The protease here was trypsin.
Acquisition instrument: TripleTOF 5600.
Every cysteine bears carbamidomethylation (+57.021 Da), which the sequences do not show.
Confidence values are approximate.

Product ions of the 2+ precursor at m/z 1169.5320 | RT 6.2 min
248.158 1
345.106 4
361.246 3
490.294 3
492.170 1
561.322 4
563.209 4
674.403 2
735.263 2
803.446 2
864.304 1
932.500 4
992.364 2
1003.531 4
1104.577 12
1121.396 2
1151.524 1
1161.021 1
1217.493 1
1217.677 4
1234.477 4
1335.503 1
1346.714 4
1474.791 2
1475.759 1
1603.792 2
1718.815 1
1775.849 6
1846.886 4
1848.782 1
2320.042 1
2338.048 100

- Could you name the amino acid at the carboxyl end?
  K, lysine.

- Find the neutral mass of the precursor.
  That works out to 2337.049 Da: (m/z − 1.00728) × 2.

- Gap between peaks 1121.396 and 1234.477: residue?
  A residue mass of 113.084, that of leucine or isoleucine (L/I), matches the observed gap of 113.081.

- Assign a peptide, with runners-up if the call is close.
  DNDFAGDEQEITAEEIAELTK (near certain)

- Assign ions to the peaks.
  248.16 -> y2, 361.25 -> y3, 490.29 -> y4, 561.32 -> y5, 674.40 -> y6, 803.45 -> y7, 932.50 -> y8, 1003.53 -> y9, 1104.58 -> y10, 1217.68 -> y11, 1346.71 -> y12, 1474.79 -> y13, 1603.79 -> y14, 1718.82 -> y15, 1775.85 -> y16, 1846.89 -> y17, 345.11 -> b3, 492.17 -> b4, 563.21 -> b5, 735.26 -> b7, 864.30 -> b8, 992.36 -> b9, 1121.40 -> b10, 1234.48 -> b11, 1848.78 -> b17, 1161.02 -> precursor-NH3^2, 2338.05 -> precursor

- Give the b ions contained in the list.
  b3, b4, b5, b7, b8, b9, b10, b11 and b17.